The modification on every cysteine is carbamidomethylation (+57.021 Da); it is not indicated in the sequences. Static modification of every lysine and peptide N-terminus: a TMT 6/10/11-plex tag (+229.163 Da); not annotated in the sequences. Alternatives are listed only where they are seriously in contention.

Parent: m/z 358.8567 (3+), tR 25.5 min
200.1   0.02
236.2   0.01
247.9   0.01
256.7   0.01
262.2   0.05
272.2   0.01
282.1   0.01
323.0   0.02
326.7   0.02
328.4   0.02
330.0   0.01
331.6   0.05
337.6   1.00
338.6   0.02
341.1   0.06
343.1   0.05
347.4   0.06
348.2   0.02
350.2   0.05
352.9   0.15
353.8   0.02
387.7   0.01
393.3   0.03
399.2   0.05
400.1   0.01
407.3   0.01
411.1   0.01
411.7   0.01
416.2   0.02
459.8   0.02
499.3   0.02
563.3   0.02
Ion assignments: 262.2: y_2 +SR; 399.2: y_3 +H; 416.2: b_2 +EG; 563.3: b_3 +M[+15.9949]; 352.9: prec-H2O+++; 400.1: y_3 isotope
Top hit: EGM[+15.9949]LHSR 0.95
Precursor mass error: -0.7 ppm | Backbone bonds with an ion: 4 of 6 | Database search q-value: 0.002 | Neutral mass: 1073.548 Da

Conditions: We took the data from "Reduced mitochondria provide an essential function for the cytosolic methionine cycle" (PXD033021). Species sampled: Paratrimastix pyriformis. Experimental condition: material: cells; tmt channels: differential centrifugation subcellular fractions (LOPIT). Enzymatic digestion was performed using trypsin. Mass spectrometer: Orbitrap Fusion. Fragmentation method: CID. Fragments were measured at unit resolution, so match them within 0.5 m/z.